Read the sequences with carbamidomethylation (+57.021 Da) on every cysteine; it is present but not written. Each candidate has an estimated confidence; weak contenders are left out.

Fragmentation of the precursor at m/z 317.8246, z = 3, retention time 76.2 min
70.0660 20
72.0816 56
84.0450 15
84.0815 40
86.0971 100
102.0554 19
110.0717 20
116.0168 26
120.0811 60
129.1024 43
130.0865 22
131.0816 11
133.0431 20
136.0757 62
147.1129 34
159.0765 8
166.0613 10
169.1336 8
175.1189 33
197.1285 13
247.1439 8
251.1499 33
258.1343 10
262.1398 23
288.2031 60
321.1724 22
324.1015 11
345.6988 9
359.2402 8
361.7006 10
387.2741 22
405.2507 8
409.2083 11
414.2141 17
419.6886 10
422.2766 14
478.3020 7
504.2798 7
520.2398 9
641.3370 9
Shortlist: {"IHYEFDK": "99%"}
Precursor error: +2.3 ppm; Bonds covered: 6 of 6; Precursor neutral mass: 950.452 Da
Marked peaks:
* 86.0971 = imm(L/I)
* 136.0757 = imm(Y)
* 120.0811 = imm(F)
* 129.1024 = y1-H2O
* 84.0815 = imm(K-NH3)
* 147.1129 = y1
* 251.1499 = b2
* 262.1398 = y2
* 130.0865 = y1-NH3
* 110.0717 = imm(H)
* 102.0554 = imm(E)
* 414.2141 = b3
* 84.0450 = imm(E-H2O)
* 409.2083 = y3
* 419.6886 = y6++
* 520.2398 = y4-H2O

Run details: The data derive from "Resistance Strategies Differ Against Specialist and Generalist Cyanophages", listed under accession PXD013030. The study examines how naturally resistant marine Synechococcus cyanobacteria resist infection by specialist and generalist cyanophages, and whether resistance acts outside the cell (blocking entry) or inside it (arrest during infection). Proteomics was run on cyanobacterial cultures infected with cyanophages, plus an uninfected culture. Recorded for this sample: organism: Synechococcus; treatment: cyanophage infection. Enzyme used for proteolysis: trypsin. Instrument: Q Exactive (fragmentation by HCD).